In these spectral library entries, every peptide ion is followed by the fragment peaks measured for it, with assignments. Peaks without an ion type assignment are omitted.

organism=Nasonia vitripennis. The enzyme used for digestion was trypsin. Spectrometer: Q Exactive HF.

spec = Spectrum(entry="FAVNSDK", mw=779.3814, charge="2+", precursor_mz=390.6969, mzs=[72.0813, 84.0812, 87.0556, 120.0808, 129.1021, 130.0863, 147.1125, 191.1174, 219.1122, 349.1713, 463.2106, 562.2821, 633.3181], intensities=[207, 232, 43, 999, 616, 58, 130, 331, 189, 76, 89, 185, 107], annotation=["imm V", "imm K-NH3", "imm N", "imm F", "y1-H2O", "y1-NH3", "y1", "a2", "b2", "y3", "y4", "y5", "y6"])
Confidence: very high, 99%

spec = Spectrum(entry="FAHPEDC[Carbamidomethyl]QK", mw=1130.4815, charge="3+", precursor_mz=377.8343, mzs=[84.0448, 84.0813, 101.0713, 102.0553, 110.0715, 120.0809, 129.1022, 130.0861, 133.0431, 147.1126, 181.1083, 199.1080, 209.1032, 227.1030, 258.1437, 338.1606, 342.1292, 356.1711, 379.6616, 388.6656, 435.1995, 457.1930, 492.7107, 502.1617, 550.2276, 630.2197, 679.2740, 759.2996, 776.3239], intensities=[36, 139, 18, 27, 228, 999, 220, 47, 24, 67, 116, 25, 464, 20, 26, 20, 29, 59, 17, 81, 54, 35, 36, 20, 65, 20, 45, 27, 404], annotation=["imm E-H2O", "imm K-NH3", "imm Q", "imm E", "imm H", "imm F", "y1-H2O", "y1-NH3", "imm C(cam)", "y1", "internal AH-CO", "internal PE-CO", "internal AH", "internal PE", "y2-NH3", "b3-H2O", "internal PED", "b3", "y6-H2O²⁺", "y6²⁺", "y3", "y7²⁺", "y8²⁺", "internal PEDC[Carbamidomethyl]", "y4", "internal PEDC[Carbamidomethyl]Q", "y5", "y6-NH3", "y6"])
Confidence: very high, 99%

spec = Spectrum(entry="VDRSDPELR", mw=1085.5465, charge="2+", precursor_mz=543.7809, mzs=[86.0969, 175.1187, 288.2023, 436.7308, 514.2977, 573.2608, 799.3547], intensities=[354, 215, 593, 217, 937, 999, 305], annotation=["imm L/I", "y1", "y2", "y7²⁺", "y4", "b5", "b7"])
Confidence: high, 95%

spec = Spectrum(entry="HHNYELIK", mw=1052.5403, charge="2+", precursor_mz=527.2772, mzs=[84.0813, 86.0968, 110.0713, 129.1020, 130.0861, 136.0754, 147.1125, 247.1297, 250.1170, 260.1964, 275.1241, 278.1132, 341.1396, 373.2786, 397.6833, 407.1547, 458.7472, 520.2379, 544.2100, 665.3884, 681.2716, 766.3575, 779.4287, 794.3556, 907.4376, 916.4899], intensities=[199, 859, 999, 477, 423, 70, 745, 68, 135, 230, 427, 104, 187, 84, 123, 116, 384, 94, 66, 38, 366, 87, 287, 472, 95, 223], annotation=["imm K-NH3", "imm L/I", "imm H", "y1-H2O", "y1-NH3", "imm Y", "y1", "a2", "internal NY-CO", "y2", "b2", "internal NY", "b5²⁺", "y3", "b6²⁺", "internal NYE", "y7²⁺", "internal NYEL", "internal HNYE", "y5", "b5", "a6", "y6", "b6", "b7", "y7"])
Confidence: very high, 99%